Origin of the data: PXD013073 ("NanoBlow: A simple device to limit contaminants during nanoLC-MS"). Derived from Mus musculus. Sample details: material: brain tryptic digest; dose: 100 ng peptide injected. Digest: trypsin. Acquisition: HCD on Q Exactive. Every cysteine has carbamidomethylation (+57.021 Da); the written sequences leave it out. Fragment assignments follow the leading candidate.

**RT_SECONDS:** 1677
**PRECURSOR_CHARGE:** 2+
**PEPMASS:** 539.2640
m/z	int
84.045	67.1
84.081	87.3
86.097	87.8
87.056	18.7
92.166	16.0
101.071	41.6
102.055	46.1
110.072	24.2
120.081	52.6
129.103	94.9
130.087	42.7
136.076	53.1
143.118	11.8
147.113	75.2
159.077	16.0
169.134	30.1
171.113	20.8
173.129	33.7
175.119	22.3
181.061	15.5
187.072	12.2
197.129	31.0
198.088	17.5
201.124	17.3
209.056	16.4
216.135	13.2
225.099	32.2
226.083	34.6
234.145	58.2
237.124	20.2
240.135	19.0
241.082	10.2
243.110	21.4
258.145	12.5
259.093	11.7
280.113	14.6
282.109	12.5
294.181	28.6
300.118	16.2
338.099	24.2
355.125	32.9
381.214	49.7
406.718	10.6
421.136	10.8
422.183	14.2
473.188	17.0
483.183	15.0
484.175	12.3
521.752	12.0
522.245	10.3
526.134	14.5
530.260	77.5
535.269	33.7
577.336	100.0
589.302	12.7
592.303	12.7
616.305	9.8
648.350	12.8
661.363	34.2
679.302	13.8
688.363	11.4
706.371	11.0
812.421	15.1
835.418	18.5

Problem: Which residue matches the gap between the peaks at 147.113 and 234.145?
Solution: Difference 87.032, in line with serine (S) (residue mass 87.032).

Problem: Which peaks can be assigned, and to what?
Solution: 147.113 -> y1; 234.145 -> y2; 381.214 -> y3; 577.336 -> y5; 706.371 -> y6; 835.418 -> y7; 243.110 -> b2; 129.103 -> y1-H2O; 130.087 -> y1-NH3; 216.135 -> y2-H2O; 688.363 -> y6-H2O; 225.099 -> b2-H2O; 226.083 -> b2-NH3; 355.125 -> b3-NH3; 483.183 -> b4-H2O; 679.302 -> b6-H2O; 101.071 -> a1; 530.260 -> p-H2O++; 84.045 -> imm(E-H2O); 84.081 -> imm(K-NH3); 87.056 -> imm(N); 102.055 -> imm(E); 120.081 -> imm(F)

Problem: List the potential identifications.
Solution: QNEEPVFSK [almost certain, 99%]

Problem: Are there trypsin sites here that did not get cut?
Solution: Zero.

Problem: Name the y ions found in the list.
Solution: y1, y2, y3, y5, y6 and y7.